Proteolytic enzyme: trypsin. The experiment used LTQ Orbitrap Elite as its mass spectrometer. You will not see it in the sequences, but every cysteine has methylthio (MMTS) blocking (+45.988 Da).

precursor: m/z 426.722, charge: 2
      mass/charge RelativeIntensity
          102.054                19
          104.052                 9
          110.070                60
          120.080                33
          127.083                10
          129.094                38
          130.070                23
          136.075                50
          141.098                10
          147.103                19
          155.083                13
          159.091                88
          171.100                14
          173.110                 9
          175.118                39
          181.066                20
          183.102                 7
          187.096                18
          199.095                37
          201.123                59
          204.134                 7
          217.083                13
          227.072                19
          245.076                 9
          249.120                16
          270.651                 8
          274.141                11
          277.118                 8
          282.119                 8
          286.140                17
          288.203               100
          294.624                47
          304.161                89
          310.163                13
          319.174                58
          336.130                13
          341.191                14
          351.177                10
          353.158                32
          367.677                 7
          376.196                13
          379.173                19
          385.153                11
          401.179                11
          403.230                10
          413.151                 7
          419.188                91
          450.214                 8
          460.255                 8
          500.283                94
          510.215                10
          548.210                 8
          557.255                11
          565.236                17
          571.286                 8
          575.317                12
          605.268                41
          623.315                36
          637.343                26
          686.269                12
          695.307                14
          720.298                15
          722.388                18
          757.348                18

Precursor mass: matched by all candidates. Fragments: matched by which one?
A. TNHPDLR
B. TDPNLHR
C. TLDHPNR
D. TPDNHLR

A, which is TNHPDLR. Matched b and y ion counts: 10 for A, 3 for B, 2 for C and 4 for D.

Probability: 0.99
Peak assignments:
- 110.070: immonium H
- 175.118: y(1)
- 288.203: y(2)
- 319.174: y(5)²⁺
- 336.130: b(3)-NH3
- 353.158: b(3)
- 376.196: y(6)²⁺
- 403.230: y(3)
- 450.214: b(4)
- 500.283: y(4)
- 548.210: b(5)-NH3
- 565.236: b(5)
- 637.343: y(5)